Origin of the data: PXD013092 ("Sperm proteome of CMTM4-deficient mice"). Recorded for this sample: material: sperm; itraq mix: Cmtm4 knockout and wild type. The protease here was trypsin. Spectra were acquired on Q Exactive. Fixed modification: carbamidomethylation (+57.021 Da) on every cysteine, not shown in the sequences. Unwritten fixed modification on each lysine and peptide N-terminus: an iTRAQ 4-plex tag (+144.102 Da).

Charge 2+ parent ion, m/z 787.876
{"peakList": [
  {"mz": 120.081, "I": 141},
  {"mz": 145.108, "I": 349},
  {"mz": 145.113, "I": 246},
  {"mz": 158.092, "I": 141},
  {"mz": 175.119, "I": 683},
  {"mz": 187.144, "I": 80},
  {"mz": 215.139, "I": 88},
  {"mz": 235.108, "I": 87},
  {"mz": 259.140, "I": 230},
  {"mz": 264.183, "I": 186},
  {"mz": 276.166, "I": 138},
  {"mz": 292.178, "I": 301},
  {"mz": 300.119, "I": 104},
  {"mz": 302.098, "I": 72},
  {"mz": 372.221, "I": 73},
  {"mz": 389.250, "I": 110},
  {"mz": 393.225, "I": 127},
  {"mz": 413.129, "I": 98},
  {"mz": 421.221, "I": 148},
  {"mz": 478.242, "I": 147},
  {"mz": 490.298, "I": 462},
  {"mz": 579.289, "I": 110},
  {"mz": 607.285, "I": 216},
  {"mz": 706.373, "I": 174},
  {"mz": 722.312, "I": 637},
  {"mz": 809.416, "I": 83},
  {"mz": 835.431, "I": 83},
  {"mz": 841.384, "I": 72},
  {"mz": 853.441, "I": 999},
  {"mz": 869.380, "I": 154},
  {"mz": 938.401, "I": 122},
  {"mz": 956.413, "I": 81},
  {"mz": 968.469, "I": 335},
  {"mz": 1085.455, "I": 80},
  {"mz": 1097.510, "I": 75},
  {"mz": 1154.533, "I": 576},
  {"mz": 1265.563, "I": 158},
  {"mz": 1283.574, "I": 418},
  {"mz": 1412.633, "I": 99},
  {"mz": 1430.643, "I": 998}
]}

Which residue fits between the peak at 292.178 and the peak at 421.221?
The difference is 129.043, which corresponds to glutamate (E), residue mass 129.043.

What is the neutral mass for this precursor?
1573.737 Da [(m/z − 1.00728) × 2].

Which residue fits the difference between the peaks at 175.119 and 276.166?
It works out to 101.047, which fits threonine (T) (residue mass 101.048).

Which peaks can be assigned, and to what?
F immonium at 120.081 | whole tag at 145.108 | y1-NH3+ at 158.092 | y1+ at 175.119 | int. TL-CO at 187.144 | int. TL at 215.139 | int. FS at 235.108 | y2-NH3+ at 259.140 | a1+ at 264.183 | y2+ at 276.166 | b1+ at 292.178 | int. GED at 302.098 | y3-NH3+ at 372.221 | y3+ at 389.250 | a2+ at 393.225 | b2+ at 421.221 | b3+ at 478.242 | y4+ at 490.298 | a4+ at 579.289 | b4+ at 607.285 | y6+ at 706.373 | b5+ at 722.312 | y7-H2O+ at 835.431 | a6+ at 841.384 | y7+ at 853.441 | b6+ at 869.380 | b7-H2O+ at 938.401 | b7+ at 956.413 | y8+ at 968.469 | b8+ at 1085.455 | y9+ at 1097.510 | y10+ at 1154.533 | y11-H2O+ at 1265.563 | y11+ at 1283.574

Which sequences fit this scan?
FEGEDFSETLTR 99%

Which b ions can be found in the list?
b1, b2, b3, b4, b5, b6, b7 and b8.